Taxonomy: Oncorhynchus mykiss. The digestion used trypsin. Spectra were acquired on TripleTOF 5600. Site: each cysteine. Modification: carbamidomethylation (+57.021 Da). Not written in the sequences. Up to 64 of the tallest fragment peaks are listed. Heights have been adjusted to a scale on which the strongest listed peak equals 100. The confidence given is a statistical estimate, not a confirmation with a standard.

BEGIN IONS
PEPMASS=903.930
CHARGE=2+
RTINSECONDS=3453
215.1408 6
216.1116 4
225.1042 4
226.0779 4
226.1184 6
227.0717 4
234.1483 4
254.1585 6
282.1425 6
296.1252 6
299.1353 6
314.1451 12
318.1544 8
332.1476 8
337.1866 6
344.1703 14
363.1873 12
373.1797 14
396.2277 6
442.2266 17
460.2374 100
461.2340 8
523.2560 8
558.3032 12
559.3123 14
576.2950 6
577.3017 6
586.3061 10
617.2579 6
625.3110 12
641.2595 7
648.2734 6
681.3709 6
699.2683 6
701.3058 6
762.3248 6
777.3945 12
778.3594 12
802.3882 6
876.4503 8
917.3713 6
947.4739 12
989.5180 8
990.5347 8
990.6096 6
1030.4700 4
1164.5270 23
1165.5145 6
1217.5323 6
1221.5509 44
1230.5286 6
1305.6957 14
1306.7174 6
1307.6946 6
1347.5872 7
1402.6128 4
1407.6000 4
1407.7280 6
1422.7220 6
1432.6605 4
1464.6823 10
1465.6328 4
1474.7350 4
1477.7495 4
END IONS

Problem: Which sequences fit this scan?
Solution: LTGAGWGGCAVSMVPTDK (0.99)

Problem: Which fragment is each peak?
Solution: 363.1873 = y3, 460.2374 = y4, 559.3123 = y5, 777.3945 = y7, 876.4503 = y8, 947.4739 = y9, 1164.5270 = y11, 1221.5509 = y12, 1464.6823 = y14, 215.1408 = b2, 586.3061 = b6, 1030.4700 = b11, 442.2266 = y4-H2O, 625.3110 = b7-H2O, 1230.5286 = b13-H2O, 558.3032 = a6

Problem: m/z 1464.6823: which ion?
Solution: Assignment for m/z 1464.6823: y14, i.e. the last 14 residues (GWGGCAVSMVPTDK), charge 1+.

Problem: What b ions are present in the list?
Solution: b2, b6 and b11.

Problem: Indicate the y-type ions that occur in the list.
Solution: y3, y4, y5, y7, y8, y9, y11, y12 and y14.